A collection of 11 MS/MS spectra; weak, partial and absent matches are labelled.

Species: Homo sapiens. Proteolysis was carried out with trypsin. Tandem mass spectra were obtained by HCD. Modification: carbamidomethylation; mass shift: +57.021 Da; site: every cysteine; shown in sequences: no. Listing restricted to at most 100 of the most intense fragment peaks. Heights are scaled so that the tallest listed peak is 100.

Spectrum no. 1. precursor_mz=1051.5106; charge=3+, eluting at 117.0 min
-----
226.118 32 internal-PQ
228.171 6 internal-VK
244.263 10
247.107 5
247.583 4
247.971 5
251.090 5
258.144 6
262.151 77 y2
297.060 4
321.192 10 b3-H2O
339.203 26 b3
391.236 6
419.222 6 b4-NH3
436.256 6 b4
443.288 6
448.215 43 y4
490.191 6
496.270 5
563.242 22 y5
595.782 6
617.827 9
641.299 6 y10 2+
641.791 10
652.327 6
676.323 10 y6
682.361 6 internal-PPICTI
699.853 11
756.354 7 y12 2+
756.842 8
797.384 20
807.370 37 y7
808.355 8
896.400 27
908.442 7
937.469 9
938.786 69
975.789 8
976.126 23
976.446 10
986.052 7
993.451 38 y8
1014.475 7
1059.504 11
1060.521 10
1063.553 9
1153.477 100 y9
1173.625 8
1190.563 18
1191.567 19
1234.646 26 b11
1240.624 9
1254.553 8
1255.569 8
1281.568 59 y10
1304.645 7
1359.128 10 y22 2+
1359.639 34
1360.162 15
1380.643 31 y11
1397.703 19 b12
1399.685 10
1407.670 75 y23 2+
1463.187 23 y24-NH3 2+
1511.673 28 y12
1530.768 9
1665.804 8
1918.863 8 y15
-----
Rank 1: LPQPPICTIDVYMIMVKCWMIDADSR
Certainty: high
Theoretical neutral mass: 3151.5037 Da
Intensity explained: 59%
Residues the ladder does not order: L1-Q3, P5-V11, M13-I14, A23-D24, S25-R26

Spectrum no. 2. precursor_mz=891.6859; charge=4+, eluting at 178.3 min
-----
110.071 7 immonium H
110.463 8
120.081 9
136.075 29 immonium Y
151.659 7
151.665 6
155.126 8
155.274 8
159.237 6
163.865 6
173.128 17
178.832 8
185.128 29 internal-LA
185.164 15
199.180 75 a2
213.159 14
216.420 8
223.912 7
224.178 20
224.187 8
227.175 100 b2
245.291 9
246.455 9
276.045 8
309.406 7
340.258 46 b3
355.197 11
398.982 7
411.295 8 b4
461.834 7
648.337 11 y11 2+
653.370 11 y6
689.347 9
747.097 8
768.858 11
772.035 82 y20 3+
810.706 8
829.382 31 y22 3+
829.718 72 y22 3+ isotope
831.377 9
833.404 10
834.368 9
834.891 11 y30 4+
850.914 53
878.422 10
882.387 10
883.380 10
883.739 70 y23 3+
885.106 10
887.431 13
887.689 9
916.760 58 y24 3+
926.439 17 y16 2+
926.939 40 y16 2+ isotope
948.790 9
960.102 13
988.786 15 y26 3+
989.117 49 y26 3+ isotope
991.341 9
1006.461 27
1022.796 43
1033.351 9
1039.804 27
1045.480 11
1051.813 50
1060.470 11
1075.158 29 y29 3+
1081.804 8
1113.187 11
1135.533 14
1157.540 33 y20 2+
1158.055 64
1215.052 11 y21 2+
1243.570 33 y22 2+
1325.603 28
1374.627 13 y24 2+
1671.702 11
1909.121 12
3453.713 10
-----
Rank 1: LLLASTSEVYGDPEVHPQSEDYWGHVNPIGPR with an M+1 precursor
Certainty: fairly high
Theoretical neutral mass: 3561.7165 Da
Intensity explained: 54%
Residues the ladder does not order: S5-T6, S7-E8, P13-H16, P17-D21, Y22-V26, N27-R32

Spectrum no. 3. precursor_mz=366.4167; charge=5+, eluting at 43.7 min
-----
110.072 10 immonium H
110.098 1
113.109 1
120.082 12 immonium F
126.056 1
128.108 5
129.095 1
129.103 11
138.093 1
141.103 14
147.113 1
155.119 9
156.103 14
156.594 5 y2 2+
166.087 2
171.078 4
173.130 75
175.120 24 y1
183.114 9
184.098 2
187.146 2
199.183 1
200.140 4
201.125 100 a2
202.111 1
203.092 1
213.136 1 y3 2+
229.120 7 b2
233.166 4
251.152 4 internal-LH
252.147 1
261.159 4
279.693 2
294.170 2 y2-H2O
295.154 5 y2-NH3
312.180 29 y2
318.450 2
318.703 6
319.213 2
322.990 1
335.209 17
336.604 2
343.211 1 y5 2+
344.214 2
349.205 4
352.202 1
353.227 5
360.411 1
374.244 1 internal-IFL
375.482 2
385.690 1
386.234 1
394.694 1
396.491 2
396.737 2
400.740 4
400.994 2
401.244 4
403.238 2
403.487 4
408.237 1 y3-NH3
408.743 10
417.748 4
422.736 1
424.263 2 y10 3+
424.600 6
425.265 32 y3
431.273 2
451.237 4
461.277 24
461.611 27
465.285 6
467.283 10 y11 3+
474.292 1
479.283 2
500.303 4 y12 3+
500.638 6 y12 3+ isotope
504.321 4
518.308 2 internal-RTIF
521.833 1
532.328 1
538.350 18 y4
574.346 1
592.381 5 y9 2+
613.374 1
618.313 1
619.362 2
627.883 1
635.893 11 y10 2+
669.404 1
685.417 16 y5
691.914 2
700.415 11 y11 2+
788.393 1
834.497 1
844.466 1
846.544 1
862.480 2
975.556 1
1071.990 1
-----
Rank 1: DITVESKRTIFLLHR
Certainty: high
Theoretical neutral mass: 1827.0367 Da
Intensity explained: 47%
Residues the ladder does not order: D1-I2, K7-I10

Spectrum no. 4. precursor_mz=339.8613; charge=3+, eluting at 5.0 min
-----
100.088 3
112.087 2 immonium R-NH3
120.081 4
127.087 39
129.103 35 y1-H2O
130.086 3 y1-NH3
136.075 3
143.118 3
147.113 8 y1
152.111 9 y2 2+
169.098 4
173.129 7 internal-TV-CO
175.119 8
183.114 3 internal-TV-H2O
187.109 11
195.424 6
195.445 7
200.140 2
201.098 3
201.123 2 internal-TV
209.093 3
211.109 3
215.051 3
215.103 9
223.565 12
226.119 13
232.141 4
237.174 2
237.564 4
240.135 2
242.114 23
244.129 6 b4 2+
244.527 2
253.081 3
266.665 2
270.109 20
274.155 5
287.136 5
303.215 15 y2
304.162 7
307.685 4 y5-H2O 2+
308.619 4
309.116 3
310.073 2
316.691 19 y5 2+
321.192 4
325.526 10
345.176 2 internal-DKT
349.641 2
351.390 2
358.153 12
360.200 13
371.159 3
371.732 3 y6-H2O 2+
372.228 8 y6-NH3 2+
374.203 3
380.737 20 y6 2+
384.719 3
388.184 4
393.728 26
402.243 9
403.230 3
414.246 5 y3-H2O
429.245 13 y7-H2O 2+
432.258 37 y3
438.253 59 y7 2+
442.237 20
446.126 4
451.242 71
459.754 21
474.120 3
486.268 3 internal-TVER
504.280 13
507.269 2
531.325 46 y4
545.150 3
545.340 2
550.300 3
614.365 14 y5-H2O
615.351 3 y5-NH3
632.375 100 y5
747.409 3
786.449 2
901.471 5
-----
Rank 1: (+43.01)-VDKTVERK
Certainty: high
Theoretical neutral mass: 1016.5615 Da
Intensity explained: 48%
Residues the ladder does not order: none

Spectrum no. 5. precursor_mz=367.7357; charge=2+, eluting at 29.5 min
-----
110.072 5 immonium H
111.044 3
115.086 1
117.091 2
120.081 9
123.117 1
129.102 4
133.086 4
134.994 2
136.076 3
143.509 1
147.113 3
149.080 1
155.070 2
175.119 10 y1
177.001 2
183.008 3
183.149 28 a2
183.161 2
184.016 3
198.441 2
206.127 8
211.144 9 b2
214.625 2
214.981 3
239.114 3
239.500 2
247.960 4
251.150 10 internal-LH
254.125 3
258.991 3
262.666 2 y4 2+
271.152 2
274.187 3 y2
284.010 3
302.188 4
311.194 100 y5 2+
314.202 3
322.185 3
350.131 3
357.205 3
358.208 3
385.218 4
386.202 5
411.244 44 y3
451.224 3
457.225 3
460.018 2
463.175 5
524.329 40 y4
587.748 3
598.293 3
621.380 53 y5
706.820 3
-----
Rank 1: LPLHVR
Certainty: medium
Runners-up: IPLHVR - very low

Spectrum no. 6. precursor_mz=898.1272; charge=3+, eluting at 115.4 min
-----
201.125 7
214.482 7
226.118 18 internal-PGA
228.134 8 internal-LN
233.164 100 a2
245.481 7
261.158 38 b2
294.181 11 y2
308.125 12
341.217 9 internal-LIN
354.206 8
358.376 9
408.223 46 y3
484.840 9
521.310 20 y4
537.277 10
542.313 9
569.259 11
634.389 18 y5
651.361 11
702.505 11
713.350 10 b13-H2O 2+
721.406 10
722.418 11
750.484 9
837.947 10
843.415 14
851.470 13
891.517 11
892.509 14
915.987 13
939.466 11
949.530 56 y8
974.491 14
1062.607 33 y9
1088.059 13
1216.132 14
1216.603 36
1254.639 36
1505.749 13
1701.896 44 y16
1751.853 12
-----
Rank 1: FLNGEDWKPGALDDALSDILINFK with an M+1 precursor
Certainty: medium
Runners-up: FLN(+0.98)GEDWKPGALDDALSDILINFK - very low

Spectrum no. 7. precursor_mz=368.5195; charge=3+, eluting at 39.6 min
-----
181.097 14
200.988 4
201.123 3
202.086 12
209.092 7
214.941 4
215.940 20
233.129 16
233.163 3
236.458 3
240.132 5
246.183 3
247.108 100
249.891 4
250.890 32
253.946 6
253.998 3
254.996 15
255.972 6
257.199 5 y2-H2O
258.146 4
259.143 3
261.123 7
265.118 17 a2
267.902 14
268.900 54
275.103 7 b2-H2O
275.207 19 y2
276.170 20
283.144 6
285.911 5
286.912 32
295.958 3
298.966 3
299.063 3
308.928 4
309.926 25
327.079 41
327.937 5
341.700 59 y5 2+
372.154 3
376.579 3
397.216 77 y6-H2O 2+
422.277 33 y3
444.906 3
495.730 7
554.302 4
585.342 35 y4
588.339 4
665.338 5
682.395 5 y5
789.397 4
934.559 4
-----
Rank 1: EYEPYFKK
Certainty: high
Theoretical neutral mass: 1102.5335 Da
Intensity explained: 33%
Residues the ladder does not order: E1-E3

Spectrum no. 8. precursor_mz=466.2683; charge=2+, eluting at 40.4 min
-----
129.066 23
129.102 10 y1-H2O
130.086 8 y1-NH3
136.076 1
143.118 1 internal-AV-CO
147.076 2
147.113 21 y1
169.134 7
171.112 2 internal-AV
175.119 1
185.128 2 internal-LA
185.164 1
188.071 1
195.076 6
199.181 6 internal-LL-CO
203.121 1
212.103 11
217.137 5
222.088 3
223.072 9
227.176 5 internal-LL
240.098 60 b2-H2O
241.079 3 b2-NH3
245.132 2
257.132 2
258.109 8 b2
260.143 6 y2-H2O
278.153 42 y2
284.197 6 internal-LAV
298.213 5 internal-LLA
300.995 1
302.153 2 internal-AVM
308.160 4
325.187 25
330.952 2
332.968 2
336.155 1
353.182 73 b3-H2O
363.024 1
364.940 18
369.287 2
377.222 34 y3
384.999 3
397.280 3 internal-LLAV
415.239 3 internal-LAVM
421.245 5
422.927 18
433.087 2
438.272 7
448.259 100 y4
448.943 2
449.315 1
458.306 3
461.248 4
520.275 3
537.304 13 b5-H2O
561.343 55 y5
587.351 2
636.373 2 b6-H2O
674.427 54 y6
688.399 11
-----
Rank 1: EQLLAVMK
Certainty: high
Theoretical neutral mass: 930.5208 Da
Intensity explained: 73%
Residues the ladder does not order: E1-Q2

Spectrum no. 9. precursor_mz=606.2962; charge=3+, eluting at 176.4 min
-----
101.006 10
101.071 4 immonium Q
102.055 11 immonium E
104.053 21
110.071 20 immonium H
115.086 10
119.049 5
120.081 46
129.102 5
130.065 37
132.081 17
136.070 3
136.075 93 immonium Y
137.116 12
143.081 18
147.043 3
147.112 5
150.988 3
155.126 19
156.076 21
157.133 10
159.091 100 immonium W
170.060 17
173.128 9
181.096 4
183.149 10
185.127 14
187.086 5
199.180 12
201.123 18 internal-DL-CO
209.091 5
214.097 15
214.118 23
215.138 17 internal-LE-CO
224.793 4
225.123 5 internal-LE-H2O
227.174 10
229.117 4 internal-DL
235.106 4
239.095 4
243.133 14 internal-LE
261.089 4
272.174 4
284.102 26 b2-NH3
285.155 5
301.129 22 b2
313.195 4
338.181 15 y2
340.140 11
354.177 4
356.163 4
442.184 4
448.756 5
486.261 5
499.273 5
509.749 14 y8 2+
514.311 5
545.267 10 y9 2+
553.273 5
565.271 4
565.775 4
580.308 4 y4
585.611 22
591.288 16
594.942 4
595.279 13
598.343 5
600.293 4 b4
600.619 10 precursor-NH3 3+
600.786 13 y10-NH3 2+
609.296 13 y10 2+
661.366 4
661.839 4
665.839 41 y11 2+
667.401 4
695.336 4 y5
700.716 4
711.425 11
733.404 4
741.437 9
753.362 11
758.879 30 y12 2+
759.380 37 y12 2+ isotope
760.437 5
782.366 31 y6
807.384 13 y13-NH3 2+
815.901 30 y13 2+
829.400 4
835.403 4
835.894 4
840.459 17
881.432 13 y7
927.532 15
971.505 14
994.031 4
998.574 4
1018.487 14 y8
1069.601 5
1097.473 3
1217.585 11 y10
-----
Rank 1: WNWLQAHVSDLEYR
Certainty: high
Theoretical neutral mass: 1815.8693 Da
Intensity explained: 50%
Residues the ladder does not order: L11-E12, Y13-R14

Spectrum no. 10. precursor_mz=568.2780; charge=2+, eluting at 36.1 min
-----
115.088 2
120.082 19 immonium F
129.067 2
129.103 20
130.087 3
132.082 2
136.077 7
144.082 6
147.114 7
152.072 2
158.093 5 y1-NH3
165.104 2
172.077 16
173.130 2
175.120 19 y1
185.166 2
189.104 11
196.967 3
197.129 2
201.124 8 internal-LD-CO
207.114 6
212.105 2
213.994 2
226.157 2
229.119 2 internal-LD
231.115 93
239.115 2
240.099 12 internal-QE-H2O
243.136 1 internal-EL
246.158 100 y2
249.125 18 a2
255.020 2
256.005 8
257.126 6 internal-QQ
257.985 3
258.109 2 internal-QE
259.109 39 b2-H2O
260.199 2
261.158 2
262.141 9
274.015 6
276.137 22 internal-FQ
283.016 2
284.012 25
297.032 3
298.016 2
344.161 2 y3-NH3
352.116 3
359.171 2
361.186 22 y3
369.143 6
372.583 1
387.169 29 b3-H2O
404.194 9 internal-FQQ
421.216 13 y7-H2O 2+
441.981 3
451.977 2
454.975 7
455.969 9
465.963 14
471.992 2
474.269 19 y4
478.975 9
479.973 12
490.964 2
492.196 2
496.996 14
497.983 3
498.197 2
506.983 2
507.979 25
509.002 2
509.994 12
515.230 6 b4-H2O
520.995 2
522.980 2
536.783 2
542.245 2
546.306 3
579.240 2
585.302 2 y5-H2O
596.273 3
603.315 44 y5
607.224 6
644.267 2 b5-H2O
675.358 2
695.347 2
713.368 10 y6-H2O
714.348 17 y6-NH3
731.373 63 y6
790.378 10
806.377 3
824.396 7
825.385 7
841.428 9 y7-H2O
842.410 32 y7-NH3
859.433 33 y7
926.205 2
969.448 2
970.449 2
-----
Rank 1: (+42.01)-SFQQELDAR
Certainty: high
Theoretical neutral mass: 1134.5306 Da
Intensity explained: 55%
Residues the ladder does not order: S1-F2

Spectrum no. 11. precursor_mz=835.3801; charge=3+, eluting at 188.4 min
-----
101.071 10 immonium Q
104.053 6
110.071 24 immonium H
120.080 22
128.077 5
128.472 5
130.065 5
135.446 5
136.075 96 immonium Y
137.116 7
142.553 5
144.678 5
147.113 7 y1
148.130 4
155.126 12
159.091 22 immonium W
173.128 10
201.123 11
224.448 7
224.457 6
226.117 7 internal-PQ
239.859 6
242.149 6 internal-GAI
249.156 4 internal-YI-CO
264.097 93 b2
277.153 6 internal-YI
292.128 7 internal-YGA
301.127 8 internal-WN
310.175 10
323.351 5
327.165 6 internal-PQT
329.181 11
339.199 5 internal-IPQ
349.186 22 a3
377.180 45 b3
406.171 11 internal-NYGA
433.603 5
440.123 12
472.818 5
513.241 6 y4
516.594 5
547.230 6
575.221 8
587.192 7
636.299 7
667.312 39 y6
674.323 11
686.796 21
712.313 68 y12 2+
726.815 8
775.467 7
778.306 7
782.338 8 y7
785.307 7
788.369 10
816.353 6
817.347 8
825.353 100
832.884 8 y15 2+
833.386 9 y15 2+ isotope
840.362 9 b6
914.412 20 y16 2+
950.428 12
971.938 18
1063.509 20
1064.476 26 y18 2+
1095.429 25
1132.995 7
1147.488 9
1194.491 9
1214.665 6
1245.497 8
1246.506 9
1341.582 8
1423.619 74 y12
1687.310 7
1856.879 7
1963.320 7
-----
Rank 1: (+43.01)-GYIWNYGAIPQTWEDPGHNDK
Certainty: fairly high
Theoretical neutral mass: 2503.1193 Da
Intensity explained: 55%
Residues the ladder does not order: G1-Y2, W4-N5, G7-I9, P10-E14, P16-G17, H18-D20